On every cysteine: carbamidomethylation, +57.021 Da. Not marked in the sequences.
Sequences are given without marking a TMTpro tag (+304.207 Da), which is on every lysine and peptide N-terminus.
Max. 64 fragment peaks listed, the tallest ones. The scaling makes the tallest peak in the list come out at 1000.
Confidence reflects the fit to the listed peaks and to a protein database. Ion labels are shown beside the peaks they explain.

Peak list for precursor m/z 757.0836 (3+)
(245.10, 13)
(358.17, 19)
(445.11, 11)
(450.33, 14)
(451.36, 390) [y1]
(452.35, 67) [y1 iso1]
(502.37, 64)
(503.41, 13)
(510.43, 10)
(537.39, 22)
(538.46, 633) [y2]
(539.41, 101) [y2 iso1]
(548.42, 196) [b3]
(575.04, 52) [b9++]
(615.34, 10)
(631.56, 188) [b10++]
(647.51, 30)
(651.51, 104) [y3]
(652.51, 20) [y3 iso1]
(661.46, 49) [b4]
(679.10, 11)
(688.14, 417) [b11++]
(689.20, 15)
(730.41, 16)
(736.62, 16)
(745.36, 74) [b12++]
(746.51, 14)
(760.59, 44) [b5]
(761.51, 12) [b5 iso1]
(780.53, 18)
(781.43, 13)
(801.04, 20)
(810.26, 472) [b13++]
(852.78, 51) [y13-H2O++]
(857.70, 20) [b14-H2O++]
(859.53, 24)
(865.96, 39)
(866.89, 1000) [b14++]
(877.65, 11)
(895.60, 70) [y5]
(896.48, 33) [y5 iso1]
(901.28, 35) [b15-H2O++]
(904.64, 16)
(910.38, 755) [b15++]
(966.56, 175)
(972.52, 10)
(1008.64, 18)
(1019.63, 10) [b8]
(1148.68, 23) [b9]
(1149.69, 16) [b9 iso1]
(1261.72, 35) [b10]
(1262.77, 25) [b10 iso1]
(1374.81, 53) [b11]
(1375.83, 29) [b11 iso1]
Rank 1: GADIVGSDELIDEISK - near certain, 99%
Modified residues: only the fixed ones
Precursor mass error: -2.5 ppm
Matched intensity: 89%
Cleavages seen: 11 of 15
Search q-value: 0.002
Measured neutral mass: 2268.229 Da

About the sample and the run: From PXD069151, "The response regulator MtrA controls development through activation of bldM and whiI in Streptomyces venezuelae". Material from Streptomyces venezuelae was analysed. The study asks how the response regulator MtrA controls development in Streptomyces venezuelae, whose deletion mutant is bald on R2YE but sporulates on MYM agar. Wild-type and mtrA deletion strains were grown on MYM or R2YE (without glucose) agar and compared by TMT-multiplexed proteomics. Conditions of this sample: strain: NRRL B-65442; material: mycelium from agar colonies; time: 5 days; mixed channels: wild type and mtrA deletion, each on MYM agar and R2YE agar; genome: NZ_CP018074.1. The protease used was trypsin. The instrument in this experiment was Orbitrap Eclipse; ions were fragmented by CID. MS2 resolution: low (0.5 m/z tolerance).